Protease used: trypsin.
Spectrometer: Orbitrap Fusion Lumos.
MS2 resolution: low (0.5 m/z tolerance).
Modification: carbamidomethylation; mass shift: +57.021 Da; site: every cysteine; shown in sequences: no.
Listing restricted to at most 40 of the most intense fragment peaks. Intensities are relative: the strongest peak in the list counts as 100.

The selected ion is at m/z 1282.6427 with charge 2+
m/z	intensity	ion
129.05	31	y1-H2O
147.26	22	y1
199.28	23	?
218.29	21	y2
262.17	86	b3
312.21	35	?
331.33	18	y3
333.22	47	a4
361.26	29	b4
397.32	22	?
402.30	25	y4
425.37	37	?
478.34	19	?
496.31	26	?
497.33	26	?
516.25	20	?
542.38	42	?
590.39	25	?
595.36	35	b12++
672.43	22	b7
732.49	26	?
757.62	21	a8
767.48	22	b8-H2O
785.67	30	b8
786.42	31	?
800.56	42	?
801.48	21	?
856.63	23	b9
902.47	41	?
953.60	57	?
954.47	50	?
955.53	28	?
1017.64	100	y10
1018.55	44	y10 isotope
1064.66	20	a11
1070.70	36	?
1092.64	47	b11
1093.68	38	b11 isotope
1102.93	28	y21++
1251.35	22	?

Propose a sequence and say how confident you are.
GFGVPTLIAVHPENDPQGEGM[Oxidation]AIAK (99%)

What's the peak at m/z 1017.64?
m/z 1017.64 is y10: the last 10 residues (PQGEGMAIAK), charge 1+.

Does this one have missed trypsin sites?
There are none.

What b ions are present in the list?
b3, b4, b7, b8, b9, b11 and b12.